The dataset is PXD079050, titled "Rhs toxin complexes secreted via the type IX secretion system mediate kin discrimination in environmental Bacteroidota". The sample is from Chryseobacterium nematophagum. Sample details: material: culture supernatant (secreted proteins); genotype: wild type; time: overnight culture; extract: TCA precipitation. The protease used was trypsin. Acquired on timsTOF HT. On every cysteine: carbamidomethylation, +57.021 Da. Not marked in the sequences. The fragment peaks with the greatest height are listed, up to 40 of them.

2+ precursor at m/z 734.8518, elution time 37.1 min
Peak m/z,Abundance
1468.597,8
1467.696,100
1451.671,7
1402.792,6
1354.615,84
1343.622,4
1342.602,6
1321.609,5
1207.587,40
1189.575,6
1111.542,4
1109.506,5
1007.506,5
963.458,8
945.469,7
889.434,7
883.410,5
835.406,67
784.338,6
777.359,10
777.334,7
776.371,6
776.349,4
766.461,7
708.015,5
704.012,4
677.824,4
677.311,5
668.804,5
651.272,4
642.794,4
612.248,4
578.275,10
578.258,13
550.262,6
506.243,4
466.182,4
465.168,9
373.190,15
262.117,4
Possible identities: {"FNPFQPASNGYAR": "highly likely, 90%"}
PTMs: none
Formula: C67H93N19O19
Monoisotopic mass: 1467.6895 Da
Precursor mass error: -0.3 ppm
Matched intensity: 32%
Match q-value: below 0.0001
Species: Chryseobacterium nematophagum
Measured neutral mass: 1467.689 Da
Fragment matches: b2 (262.117) | internal PFQ (373.190) | b4 (506.243) | y8 (835.406) | b8 (889.434) | y9-H2O (945.469) | y9 (963.458) | y11-H2O (1189.575) | y11 (1207.587) | y12 (1321.609)